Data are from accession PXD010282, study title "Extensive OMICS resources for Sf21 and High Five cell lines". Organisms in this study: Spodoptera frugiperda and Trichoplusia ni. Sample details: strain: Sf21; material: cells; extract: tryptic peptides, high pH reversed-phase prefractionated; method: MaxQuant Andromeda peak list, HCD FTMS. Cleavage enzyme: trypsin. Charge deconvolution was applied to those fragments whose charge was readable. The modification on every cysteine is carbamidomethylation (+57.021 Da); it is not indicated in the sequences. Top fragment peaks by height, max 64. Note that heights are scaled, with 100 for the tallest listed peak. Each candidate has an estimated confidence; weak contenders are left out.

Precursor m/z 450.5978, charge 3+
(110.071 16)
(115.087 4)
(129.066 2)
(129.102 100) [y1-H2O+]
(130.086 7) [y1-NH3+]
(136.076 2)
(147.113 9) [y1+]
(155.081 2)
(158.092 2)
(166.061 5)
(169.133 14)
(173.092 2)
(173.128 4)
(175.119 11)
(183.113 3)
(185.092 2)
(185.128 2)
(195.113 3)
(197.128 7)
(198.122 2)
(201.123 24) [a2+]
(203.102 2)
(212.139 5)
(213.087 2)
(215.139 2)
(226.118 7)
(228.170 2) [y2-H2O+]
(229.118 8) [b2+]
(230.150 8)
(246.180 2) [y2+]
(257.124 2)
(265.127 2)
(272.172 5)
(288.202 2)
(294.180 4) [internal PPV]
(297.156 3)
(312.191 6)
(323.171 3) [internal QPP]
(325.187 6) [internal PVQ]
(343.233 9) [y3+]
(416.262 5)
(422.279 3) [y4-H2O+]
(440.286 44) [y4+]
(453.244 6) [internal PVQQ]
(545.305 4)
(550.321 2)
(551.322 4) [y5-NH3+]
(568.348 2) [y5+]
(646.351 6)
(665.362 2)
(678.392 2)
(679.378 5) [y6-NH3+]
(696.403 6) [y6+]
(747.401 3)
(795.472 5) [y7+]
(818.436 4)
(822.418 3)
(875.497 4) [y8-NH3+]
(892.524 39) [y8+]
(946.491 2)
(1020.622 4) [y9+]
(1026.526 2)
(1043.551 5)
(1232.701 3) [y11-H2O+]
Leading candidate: VETKPVQQPPVK 99%
Monoisotopic mass: 1348.7715 Da | Precursor mass error: +0.1 ppm | Share of listed intensity explained: 64% | Backbone bonds with an ion: 10 of 11 | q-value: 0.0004